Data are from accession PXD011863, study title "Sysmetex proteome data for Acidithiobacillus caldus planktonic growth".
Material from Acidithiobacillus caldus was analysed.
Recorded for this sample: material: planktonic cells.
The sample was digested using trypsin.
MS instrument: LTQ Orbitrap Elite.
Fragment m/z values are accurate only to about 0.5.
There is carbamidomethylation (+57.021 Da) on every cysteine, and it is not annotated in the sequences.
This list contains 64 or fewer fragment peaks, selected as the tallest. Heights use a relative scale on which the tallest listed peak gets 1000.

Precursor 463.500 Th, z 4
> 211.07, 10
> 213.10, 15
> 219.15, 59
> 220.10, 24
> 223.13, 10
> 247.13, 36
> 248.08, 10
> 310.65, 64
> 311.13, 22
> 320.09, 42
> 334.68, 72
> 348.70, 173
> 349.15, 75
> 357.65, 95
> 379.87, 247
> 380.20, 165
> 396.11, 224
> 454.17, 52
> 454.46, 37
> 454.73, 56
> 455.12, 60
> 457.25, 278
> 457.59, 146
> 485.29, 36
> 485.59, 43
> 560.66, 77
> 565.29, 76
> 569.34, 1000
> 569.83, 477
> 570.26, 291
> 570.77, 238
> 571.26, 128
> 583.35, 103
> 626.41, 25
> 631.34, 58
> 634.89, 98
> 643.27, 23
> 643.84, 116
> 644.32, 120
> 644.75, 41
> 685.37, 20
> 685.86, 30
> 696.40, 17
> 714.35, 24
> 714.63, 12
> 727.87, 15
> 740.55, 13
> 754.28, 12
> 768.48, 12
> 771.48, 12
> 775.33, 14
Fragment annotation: 626.41 [y6]; 485.29 [y9++ +ETL]; 569.34 [y11++ +PA]; 380.20 [y11+++]; 634.89 [y12++ +M]; 457.25 [y13+++ +T]; 583.35 [b5]; 714.35 [b6 +M]; 357.65 [b6++]; 565.29 [b5-H2O]
Candidate sequences:
#1 RVPETMPAETLASLHAK, strong
Calculated monoisotopic mass: 1849.9720 Da | Cleavages seen: 5 of 16 | Order taken from the database: R1-E4, P7-A8, E9-L11, A12-K17